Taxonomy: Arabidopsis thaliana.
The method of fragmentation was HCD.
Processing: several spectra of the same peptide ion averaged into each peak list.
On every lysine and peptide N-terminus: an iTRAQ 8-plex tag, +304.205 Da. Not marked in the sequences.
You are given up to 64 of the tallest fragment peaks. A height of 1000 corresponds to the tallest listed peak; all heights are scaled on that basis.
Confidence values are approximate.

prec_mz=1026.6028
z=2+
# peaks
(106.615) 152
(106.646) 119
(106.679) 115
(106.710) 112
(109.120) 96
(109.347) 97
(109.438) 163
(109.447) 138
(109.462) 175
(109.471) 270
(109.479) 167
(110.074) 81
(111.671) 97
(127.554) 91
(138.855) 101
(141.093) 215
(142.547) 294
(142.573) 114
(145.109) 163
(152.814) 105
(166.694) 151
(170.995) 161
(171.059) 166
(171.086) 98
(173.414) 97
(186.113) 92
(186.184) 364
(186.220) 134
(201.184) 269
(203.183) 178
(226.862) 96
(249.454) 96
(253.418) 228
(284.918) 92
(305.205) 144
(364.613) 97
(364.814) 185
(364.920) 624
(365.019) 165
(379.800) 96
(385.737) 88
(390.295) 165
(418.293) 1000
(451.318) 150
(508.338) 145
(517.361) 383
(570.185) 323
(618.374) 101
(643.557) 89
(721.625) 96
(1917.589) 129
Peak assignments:
a1: 390.30
b1: 418.29
y1: 451.32
y2: 508.34
b2: 517.36
Sequence: IVLEMAGVENALGK 0.90
PTMs: only the fixed ones
Elemental formula: C77[13C]14H158N22[15N]2O26S
Theoretical neutral mass: 2051.1910 Da
Intensity explained: 20%
Bond coverage: 4 of 13
Taxon: Arabidopsis thaliana